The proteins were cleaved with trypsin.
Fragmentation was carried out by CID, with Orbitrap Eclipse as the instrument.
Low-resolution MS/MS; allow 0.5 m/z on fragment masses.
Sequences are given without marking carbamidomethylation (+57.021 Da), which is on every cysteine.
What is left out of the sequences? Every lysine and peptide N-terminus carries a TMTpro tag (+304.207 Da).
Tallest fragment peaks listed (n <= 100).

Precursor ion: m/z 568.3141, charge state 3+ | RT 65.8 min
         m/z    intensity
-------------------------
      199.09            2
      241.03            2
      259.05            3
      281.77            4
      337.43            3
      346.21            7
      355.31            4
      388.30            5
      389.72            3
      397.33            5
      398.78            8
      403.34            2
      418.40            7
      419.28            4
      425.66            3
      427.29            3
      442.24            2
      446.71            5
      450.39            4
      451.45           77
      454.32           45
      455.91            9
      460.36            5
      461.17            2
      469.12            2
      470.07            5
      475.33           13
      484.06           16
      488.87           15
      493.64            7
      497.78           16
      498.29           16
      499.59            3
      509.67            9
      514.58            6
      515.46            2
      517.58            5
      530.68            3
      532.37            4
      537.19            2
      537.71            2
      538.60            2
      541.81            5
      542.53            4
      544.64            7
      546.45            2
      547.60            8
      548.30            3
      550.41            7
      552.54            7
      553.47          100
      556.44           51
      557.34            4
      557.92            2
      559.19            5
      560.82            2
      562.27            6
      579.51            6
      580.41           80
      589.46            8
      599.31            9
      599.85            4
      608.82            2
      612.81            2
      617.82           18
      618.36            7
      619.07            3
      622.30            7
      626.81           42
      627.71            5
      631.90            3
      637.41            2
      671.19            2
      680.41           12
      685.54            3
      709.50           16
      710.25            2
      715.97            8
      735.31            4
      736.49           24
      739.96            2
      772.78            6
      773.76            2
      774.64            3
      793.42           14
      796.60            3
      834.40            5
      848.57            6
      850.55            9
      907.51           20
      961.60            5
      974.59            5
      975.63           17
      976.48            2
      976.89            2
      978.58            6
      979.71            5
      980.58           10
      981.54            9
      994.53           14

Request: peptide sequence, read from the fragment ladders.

Given a precursor m/z of 568.3141 and a charge of 3+, the neutral mass equals 1701.920 Da.

y ions, from the C-terminus, starting at water plus a proton (19.018):
y1 451.45: +432.43 = K(+304.21)
y2 580.41: +128.96 = E
y3 709.50: +129.09 = E
MH+ exceeds the last y ion by 993.43, corresponding to an open gap

b series, N-terminal end first, starting from the mass of a proton (1.007):
b2 532.37: +531.36 = a gap (could be A + R, or L/I + N, or Q + V, after taking off the terminal +304.21, in either order)
b3 589.46: +57.09 = G
b4 736.49: +147.03 = F
b5 793.42: +56.93 = G
b6 850.55: +57.13 = G
b7 907.51: +56.96 = G
b8 994.53: +87.02 = S
Subtracting water and the last b ion from MH+: 690.39 = an open gap

Combined: <531.36>GFGGGSEEK. These steps give only the mass of each gap.

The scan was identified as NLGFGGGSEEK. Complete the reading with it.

Gap 531.36 -> [+304.2071]-NL (531.334)
Whole peptide: calculated 1701.918 Da, measured 1701.920.

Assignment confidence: 99%
Annotation: y4^2 (398.78), y5^2 (427.29), y1 (451.45), b7^2 (454.32), y6^2 (455.91), y7-H2O^2 (475.33), b8-H2O^2 (488.87), b8^2 (497.78), b2 (532.37), b9-H2O^2 (553.47), y2 (580.41), b3 (589.46), b10-H2O^2 (617.82), b10^2 (626.81), y3 (709.50), b4 (736.49), b5 (793.42), b6 (850.55), b7 (907.51), b8 (994.53)